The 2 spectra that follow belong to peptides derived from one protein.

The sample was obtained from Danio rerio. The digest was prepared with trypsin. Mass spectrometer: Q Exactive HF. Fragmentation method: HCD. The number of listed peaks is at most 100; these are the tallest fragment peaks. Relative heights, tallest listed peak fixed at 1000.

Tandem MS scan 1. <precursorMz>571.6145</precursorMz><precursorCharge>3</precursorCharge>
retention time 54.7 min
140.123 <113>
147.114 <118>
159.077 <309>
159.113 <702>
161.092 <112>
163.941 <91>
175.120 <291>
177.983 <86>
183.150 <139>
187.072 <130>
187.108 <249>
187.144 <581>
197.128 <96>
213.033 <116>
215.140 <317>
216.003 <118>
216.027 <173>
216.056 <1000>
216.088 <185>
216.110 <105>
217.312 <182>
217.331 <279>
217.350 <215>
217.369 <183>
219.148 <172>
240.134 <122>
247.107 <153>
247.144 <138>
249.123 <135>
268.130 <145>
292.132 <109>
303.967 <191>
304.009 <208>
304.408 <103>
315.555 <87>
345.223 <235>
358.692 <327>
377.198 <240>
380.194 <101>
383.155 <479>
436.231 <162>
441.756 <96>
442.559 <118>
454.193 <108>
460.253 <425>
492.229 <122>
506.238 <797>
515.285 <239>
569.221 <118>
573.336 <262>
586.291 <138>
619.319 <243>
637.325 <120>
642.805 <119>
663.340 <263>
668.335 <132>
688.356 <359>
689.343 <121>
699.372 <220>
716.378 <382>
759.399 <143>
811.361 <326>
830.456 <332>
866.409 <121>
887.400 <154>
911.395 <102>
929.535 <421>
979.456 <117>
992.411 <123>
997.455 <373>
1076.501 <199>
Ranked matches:
1) SVLEHAGTSDPIEAMR, near certain, 99%
Peak labels:
159.113 a2
175.120 y1
187.108 b2
358.692 y6²⁺
377.198 y3
380.194 int LEH
506.238 y4
619.319 y5
637.325 b6
642.805 y12²⁺
716.378 y6
979.456 b10-H2O
997.455 b10
1076.501 y10

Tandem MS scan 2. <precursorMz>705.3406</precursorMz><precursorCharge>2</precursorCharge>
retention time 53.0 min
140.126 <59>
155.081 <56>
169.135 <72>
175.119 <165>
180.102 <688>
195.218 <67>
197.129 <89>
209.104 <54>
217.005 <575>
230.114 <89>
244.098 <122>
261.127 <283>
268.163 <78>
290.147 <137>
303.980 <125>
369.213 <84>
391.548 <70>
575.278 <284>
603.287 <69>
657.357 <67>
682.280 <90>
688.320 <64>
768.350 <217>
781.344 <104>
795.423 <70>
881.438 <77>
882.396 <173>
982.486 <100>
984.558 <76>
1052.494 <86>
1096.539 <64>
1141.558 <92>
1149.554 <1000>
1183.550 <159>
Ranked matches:
1) LM(ox)PGLTVYGGDDR, near certain, 99%
Peak labels:
155.081 int PG
175.119 y1
197.129 b2-CH4SO
261.127 b2
290.147 y2
369.213 int PGLT
575.278 y11²⁺
682.280 y6
781.344 y7
882.396 y8
1052.494 y10
1149.554 y11

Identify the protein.
Hydroxyacylglutathione hydrolase, mitochondrial (hagh, Q6P963).

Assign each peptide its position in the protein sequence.
LMPGLTVYGGDDR (112-124), SVLEHAGTSDPIEAMR (274-289).

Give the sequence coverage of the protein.
The protein has 303 residues and they cover 29 of them (10%).